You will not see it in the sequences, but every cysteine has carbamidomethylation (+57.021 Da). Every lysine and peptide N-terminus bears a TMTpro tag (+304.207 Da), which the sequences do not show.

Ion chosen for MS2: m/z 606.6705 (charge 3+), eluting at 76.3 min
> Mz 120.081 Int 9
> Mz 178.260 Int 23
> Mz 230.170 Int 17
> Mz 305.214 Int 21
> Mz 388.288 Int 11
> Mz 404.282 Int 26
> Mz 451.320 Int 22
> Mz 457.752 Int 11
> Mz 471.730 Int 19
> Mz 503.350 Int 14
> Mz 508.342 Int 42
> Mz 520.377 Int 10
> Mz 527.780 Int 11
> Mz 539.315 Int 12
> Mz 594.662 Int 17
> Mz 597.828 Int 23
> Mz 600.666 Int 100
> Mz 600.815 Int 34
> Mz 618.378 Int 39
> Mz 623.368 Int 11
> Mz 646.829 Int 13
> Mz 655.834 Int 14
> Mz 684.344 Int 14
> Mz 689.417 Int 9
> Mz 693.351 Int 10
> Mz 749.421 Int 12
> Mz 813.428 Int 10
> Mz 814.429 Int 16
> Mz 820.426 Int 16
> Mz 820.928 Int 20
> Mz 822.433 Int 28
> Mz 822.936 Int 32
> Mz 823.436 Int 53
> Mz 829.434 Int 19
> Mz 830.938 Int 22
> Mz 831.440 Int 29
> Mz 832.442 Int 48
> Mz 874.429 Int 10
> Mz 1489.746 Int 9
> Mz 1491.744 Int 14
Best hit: VVDALGNAIDGK, carrying a calcium ion in place of two protons (+37.947 Da) at an undetermined site - 90%
Protein match: ATP synthase F(1) complex subunit alpha, mitochondrial (Atp5f1a, Q03265)
Position in protein: 150-161
Organism: Mus musculus
Observed mass: 1816.990 Da
Peaks accounted for: [(600.67, "parent-18^3+"), (508.34, "y2"), (618.38, "b3"), (600.82, "y9^2+"), (404.28, "b1"), (451.32, "y1"), (305.21, "whole tag"), (471.73, "y6-17^2+"), (503.35, "b2"), (689.42, "b4")]

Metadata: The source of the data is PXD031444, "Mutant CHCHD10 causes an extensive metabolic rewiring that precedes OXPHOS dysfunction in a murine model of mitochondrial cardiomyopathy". The sample material stems from Mus musculus. Conditions of this sample: material: heart. enzyme=trypsin. Instrument = Orbitrap Fusion Lumos; fragmentation = HCD.